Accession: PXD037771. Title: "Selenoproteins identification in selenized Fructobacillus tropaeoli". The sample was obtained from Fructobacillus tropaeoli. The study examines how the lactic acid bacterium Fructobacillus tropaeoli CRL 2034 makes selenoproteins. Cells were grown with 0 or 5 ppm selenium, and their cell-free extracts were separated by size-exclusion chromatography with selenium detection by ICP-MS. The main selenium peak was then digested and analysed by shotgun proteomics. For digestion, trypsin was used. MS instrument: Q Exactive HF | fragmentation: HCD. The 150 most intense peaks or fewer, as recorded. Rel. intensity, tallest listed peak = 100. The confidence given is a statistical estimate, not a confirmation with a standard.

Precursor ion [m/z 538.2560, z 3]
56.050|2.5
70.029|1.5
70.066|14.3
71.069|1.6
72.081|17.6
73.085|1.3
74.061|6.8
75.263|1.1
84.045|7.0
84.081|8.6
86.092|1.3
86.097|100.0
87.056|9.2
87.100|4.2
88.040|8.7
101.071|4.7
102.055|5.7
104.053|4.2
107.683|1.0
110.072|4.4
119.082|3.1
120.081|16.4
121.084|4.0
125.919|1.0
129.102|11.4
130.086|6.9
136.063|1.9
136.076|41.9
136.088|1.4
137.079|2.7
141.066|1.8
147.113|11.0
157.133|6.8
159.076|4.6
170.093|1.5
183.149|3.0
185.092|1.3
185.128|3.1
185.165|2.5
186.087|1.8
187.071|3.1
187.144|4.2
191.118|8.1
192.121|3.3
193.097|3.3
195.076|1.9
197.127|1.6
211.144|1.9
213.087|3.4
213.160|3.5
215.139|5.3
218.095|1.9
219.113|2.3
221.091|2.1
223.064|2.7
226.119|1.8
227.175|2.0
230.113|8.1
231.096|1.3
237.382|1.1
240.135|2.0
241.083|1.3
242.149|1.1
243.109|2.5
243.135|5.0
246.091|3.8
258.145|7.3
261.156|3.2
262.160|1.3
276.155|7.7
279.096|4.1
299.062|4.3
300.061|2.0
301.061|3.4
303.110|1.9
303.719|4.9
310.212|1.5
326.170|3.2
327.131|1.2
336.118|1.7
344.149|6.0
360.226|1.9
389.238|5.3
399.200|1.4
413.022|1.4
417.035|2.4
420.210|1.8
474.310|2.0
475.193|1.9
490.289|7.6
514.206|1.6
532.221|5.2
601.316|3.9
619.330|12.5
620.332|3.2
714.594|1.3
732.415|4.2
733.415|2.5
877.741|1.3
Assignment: TQNMGYDALETLEK
Probability correct: 0.99
Theoretical neutral mass: 1611.7450 Da
Error: +0.7 ppm
Share of listed intensity explained: 69%
Cleavages seen: 9 of 13
Protein: HPr kinase/phosphorylase (hprK, A0A3F3H8E9)
Position in protein: 288-301
Species: Fructobacillus tropaeoli
Order taken from the database: T1-Q2, N3-M4, Y6-A8
Annotated peaks:
74.061	y1(2+)
84.045	imm E-18
84.081	imm K-17
86.097	imm L/I
87.056	imm N
87.100	imm L/I+i
88.040	imm D
101.071	imm Q
102.055	imm E
104.053	imm M
129.102	y1-18
130.086	y1-17
136.076	imm Y
137.079	imm Y+i
147.113	y1
157.133	AL-28 internal
159.076	DA-28 internal
185.128	AL internal
187.071	DA internal
187.144	TL-28 internal
193.097	GY-28 internal
197.127	TL-18 internal
213.087	b2-17
215.139	TL internal
218.095	NM-28 internal
221.091	GY internal
230.113	b2
231.096	ET internal
243.109	QN internal
243.135	LE internal
246.091	NM internal
258.145	y2-18
276.155	y2
279.096	YD internal
303.110	NMG internal
327.131	b3-17
336.118	GYD internal
389.238	y3
475.193	b4
490.289	y4
514.206	b5-18
532.221	b5
601.316	y5-18
619.330	y5
620.332	y5+i
732.415	y6
733.415	y6+i